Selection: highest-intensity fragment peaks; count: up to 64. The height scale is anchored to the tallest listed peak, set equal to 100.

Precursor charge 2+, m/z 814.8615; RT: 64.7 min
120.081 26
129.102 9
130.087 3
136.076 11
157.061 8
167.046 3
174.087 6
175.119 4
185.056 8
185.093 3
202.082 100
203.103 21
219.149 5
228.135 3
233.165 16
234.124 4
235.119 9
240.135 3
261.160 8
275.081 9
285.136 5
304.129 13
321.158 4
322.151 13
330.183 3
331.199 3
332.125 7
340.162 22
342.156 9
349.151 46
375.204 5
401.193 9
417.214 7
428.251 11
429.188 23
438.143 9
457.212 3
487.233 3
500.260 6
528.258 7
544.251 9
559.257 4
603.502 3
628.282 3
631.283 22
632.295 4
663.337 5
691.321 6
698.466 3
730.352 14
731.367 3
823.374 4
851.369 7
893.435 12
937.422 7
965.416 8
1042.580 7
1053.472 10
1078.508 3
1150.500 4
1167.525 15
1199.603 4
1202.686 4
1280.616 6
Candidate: SNFLNC(+57.02)YVSGFHPS
Confidence: 99%
Elemental formula: C73H101N19O22S; Bonds covered: 8 of 13; Protein match: Beta-2-microglobulin (B2M, P61769); Protein positions: 40-53; Residues whose order the peaks leave open: S1-N2, L4-Y7, P13-S14
Peak annotations:
m/z 120.081: imm(F)
m/z 136.076: imm(Y)
m/z 174.087: a2
m/z 185.056: b2-NH3
m/z 185.093: y2-H2O
m/z 202.082: b2
m/z 203.103: y2
m/z 228.135: LN internal
m/z 233.165: FL-CO internal
m/z 235.119: HP internal
m/z 261.160: FL internal
m/z 275.081: NC(+57.02) internal
m/z 285.136: FH internal
m/z 321.158: a3
m/z 322.151: y3-H2O
m/z 332.125: b3-NH3
m/z 340.162: y3
m/z 342.156: GFH internal
m/z 349.151: b3
m/z 375.204: NFL internal
m/z 429.188: SGFH internal
m/z 438.143: NC(+57.02)Y internal
m/z 487.233: y4
m/z 544.251: y5
m/z 559.257: b5-NH3
m/z 631.283: y6
m/z 730.352: y7

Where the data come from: The sample was obtained from Homo sapiens. The sample: clinical group: histologically normal; time: fetal; material: gut; extract: basic reversed-phase peptide fractionation; method: basic reversed-phase fractionation, LTQ Orbitrap Elite; fraction: 01. The fragmentation method was HCD.